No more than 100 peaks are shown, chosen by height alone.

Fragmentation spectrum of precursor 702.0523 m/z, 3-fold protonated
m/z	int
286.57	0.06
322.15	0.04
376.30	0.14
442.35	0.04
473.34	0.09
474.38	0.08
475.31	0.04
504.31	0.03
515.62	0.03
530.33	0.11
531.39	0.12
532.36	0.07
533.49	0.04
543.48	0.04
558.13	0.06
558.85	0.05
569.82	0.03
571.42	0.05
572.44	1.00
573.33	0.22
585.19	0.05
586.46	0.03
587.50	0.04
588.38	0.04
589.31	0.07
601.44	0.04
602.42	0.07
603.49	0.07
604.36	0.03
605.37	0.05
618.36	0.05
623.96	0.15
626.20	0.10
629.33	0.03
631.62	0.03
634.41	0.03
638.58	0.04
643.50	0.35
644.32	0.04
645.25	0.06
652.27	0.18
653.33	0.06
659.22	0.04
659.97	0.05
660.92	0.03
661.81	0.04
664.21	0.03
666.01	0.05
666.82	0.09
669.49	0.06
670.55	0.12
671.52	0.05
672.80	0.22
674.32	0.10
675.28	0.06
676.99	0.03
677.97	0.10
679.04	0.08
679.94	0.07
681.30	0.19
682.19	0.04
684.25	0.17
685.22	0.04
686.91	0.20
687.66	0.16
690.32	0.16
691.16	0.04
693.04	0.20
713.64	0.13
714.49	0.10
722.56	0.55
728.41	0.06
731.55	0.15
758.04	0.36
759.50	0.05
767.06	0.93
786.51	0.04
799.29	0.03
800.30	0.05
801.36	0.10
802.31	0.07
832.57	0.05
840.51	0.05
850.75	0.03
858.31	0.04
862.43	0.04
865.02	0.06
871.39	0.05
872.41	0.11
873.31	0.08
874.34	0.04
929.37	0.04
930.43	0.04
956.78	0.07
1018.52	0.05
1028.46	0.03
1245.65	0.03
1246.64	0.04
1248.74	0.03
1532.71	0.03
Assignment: (tmt)-LVTGTMDAGNGGSAAPVK(tmt) [near certain]
Modified residues: a TMT 6/10/11-plex tag on the N-terminus and a TMT 6/10/11-plex tag on K18
Chemical formula: C84[13C]8H156N22[15N]2O29S
Theoretical neutral mass: 2103.1400 Da
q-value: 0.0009
Protein match: Golgb1 protein (Golgb1, B2RWW2)
Residues: 1119-1136
Assigned peaks:
m/z 376.30: y1
m/z 572.44: y3
m/z 643.50: y4
m/z 801.36: y6
m/z 442.35: b2
m/z 543.48: b3
m/z 832.57: b6
m/z 1018.52: b8
m/z 1246.64: b11
m/z 623.96: b11(2+)
m/z 652.27: b12(2+)
m/z 731.55: b14(2+)
m/z 1532.71: b15
m/z 767.06: b15(2+)
m/z 840.51: y7-H2O
m/z 872.41: y17-H2O(2+)
m/z 686.91: b13-H2O(2+)
m/z 722.56: b14-H2O(2+)
m/z 758.04: b15-H2O(2+)
m/z 573.33: y3+i
m/z 644.32: y4+i

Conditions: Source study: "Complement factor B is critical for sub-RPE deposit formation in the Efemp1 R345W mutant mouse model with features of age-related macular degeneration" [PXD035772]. Sample species: Mus musculus. Digestion was done with trypsin. Instrument used: Orbitrap Fusion Lumos. Fragmentation used: CID. Fragment m/z values are accurate only to about 0.5.